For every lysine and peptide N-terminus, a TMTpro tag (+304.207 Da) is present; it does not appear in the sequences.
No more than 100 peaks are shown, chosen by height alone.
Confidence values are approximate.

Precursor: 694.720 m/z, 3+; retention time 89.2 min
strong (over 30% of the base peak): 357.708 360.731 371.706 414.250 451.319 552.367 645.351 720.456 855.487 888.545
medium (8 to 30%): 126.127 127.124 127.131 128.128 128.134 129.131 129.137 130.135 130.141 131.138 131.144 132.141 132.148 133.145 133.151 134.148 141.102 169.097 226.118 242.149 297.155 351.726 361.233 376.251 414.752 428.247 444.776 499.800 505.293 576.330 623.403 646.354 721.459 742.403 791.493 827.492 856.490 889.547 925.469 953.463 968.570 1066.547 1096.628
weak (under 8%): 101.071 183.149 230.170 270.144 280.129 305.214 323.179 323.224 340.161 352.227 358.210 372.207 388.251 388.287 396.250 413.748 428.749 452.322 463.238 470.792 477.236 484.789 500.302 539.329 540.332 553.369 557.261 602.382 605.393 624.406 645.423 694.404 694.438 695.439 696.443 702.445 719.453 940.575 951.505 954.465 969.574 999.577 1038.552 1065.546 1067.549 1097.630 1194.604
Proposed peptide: AEAS[Phospho]PIIQPAPATK (99%)
PTMs: phosphorylation on S4
Monoisotopic mass: 2081.1419 Da
Intensity explained: 74%
Bond coverage: 11 of 13
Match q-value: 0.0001
Observed mass: 2081.138 Da
Order not fixed by the main ion series: S4-I6
What each peak is:
101.07 immonium Q
126.13 reporter
127.12 reporter
127.13 reporter
128.13 reporter
128.13 reporter
129.13 reporter
129.14 reporter
130.14 reporter
130.14 reporter
131.14 reporter
131.14 reporter
132.14 reporter
132.15 reporter
133.15 reporter
133.15 reporter
134.15 reporter
141.10 int PA-CO
169.10 int PA
226.12 int QP
242.15 int IQ
270.14 int PAT
297.16 int QPA
305.21 intact tag
351.73 y4-H2O++
352.23 y4-H2O++ isotope
360.73 y4++
361.23 y4++ isotope
376.25 b1
396.25 y5++
444.78 y6++
451.32 y1
452.32 y1 isotope
499.80 y7-H2O++
500.30 y7-H2O++ isotope
505.29 b2
552.37 y2
553.37 y2 isotope
576.33 b3
605.39 y3-H2O
623.40 y3
624.41 y3 isotope
645.35 b4-H3PO4
646.35 b4-H3PO4 isotope
702.45 y4-H2O
720.46 y4
721.46 y4 isotope
742.40 b5-H3PO4
791.49 y5
855.49 b6-H3PO4
856.49 b6-H3PO4 isotope
888.55 y6
889.55 y6 isotope
925.47 a6
953.46 b6
954.47 b6 isotope
968.57 b7-H3PO4
969.57 b7-H3PO4 isotope
999.58 y7-NH3
1038.55 a7
1066.55 b7
1067.55 b7 isotope
1096.63 b8-H3PO4
1097.63 b8-H3PO4 isotope
1194.60 b8

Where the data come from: Sample details: fraction: 1. Proteins were cut into peptides with trypsin. Fragmentation mode: HCD.